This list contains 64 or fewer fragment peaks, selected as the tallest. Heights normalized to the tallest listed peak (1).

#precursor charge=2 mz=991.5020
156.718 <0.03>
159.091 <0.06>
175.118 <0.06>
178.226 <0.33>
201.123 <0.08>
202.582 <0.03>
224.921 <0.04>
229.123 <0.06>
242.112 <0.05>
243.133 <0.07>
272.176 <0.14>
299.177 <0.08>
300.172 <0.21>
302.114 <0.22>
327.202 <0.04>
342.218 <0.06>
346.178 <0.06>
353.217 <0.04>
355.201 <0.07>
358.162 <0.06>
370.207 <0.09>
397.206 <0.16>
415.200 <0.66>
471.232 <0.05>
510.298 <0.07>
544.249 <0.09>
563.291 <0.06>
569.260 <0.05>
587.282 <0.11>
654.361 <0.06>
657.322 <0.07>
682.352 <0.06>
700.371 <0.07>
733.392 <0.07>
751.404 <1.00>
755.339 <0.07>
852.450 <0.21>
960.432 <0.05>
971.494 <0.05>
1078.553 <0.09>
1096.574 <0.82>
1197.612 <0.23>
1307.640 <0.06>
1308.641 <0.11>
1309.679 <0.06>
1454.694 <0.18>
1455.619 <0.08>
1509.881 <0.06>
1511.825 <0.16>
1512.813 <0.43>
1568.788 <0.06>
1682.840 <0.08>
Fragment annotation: y3 +SYK (397.206); y4 +I (510.298); y7 +PGS (751.404); y8 +T (852.450); y10 +PF (1096.574); y11 +T (1197.612); y15 (1682.840); b2 +IW (300.172); b3 +D (415.200); b5 +IE (657.322); y7-H2O (733.392); y10-H2O (1078.553); y12-NH3 (1308.641); b14-NH3 (1568.788); a2 (272.176); int. SI (201.123); int. IE (243.133); int. WD (302.114); int. TPF (346.178); int. PGSI (355.201); int. DIE (358.162); int. PFTPGS (587.282); immonium W (159.091)
Top candidate: IWDIEQTPFTPGSISYK (0.99)
Mods: none | Elemental formula: C93H136N20O28 | Calculated mass: 1980.9833 Da | Backbone bonds with an ion: 9 of 16 | Source protein: Uncharacterized protein (I4F81_011762, A0ACC3CG76) | Location: 857-873 | Precursor neutral mass: 1980.989 Da

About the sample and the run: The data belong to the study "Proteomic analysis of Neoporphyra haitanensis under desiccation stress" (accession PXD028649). The analysed material came from Pyropia haitanensis. Recorded for this sample: material: thalli; treatment: hydrated (control). Digestion protease: trypsin. Instrument and fragmentation method: Orbitrap Fusion Lumos, HCD.